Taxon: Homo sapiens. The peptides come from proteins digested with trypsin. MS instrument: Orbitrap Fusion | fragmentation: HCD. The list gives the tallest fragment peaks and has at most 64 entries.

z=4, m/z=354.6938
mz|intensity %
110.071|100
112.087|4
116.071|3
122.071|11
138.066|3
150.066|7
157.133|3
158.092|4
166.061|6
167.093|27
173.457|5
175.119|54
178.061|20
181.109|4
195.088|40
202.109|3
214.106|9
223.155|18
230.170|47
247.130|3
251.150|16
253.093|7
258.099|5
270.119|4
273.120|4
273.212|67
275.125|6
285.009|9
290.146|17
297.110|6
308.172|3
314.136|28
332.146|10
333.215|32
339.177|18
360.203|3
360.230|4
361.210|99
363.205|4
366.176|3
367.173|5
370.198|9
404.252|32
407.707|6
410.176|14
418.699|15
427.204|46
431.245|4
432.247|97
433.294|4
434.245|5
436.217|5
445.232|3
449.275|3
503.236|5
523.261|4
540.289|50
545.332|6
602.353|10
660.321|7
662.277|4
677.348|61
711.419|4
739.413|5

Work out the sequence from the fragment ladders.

The neutral mass calculated from the precursor m/z 354.6938 and charge 4+ is 1414.746 Da.

y-ion ladder, read starting at the C-terminus, from H2O plus a proton (19.018):
y1 175.119: +156.101 = R
y2 290.146: +115.027 = D
y3 427.204: +137.058 = H
y4 540.289: +113.085 = L/I
y5 677.348: +137.059 = H
Taking the last y ion from MH+ leaves 738.41 = an unresolved gap

b series | from N-terminus | start H+ (1.007):
b1 361.210: +360.203 = M with the terminal +229.16
b2 432.247: +71.037 = A
b3 545.332: +113.085 = L/I
b4 602.353: +57.021 = G
b5 739.413: +137.060 = H

Answer: the peptide is [+229.1629]-MAIGHHIHDR, with calculated mass 1414.745 Da. These steps cannot tell L from I.

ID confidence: confident, 99%
Peak labels:
* 175.119 = y1
* 290.146 = y2
* 427.204 = y3
* 214.106 = y3++
* 540.289 = y4
* 677.348 = y5
* 339.177 = y5++
* 407.707 = y6++
* 436.217 = y7++
* 361.210 = b1
* 432.247 = b2
* 545.332 = b3
* 602.353 = b4
* 739.413 = b5
* 158.092 = y1-NH3
* 273.120 = y2-NH3
* 410.176 = y3-NH3
* 523.261 = y4-NH3
* 660.321 = y5-NH3
* 333.215 = a1
* 404.252 = a2
* 711.419 = a5
* 167.093 = internal GH-CO
* 195.088 = internal GH
* 223.155 = internal HI-CO
* 247.130 = internal HH-CO
* 251.150 = internal HI
* 253.093 = internal HD
* 275.125 = internal HH
* 308.172 = internal IGH
* 332.146 = internal GHH
* 366.176 = internal IHD
* 445.232 = internal IGHH
* 503.236 = internal HIHD
* 110.071 = immonium H
* 112.087 = immonium R-NH3
* 230.170 = tag ion